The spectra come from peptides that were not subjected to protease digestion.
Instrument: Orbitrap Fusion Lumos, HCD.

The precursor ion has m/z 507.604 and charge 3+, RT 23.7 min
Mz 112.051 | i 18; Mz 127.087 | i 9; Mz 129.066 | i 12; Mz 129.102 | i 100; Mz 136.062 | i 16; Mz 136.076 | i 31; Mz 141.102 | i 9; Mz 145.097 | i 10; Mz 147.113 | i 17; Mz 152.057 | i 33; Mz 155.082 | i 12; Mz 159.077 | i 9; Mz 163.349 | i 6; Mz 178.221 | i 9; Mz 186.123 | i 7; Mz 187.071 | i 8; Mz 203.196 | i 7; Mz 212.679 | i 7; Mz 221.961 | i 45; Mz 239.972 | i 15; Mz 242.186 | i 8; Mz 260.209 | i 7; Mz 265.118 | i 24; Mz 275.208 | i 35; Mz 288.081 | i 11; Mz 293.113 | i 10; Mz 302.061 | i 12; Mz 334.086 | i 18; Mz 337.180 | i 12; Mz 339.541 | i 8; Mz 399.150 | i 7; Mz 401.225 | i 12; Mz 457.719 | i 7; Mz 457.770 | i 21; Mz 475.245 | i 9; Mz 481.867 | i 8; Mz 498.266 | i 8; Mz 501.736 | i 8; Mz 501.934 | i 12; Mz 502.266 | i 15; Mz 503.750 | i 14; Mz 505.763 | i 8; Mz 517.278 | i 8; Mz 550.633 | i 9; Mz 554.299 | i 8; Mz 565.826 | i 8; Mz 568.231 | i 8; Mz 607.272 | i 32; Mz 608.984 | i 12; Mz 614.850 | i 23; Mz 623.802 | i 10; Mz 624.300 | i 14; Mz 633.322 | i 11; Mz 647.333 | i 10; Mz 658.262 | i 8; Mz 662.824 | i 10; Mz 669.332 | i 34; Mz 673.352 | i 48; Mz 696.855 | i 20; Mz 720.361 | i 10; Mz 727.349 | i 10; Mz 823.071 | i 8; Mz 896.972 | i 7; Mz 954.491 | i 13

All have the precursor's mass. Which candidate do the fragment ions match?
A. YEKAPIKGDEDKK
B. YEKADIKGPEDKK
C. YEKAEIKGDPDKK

Answer B: YEKADIKGPEDKK. Looking at matched b and y ions, we get 5 for A, 11 for B and 5 for C.

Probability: 0.99
Peak labels:
* 129.102 = y1-H2O
* 136.076 = imm(Y)
* 147.113 = y1
* 265.118 = a2
* 275.208 = y2
* 293.113 = b2
* 337.180 = y6^2
* 399.150 = int(GPED)
* 401.225 = y7^2
* 457.770 = y8^2
* 607.272 = b5
* 614.850 = y11^2
* 623.802 = b11^2
* 624.300 = b11^2 iso1
* 673.352 = y6
* 720.361 = b6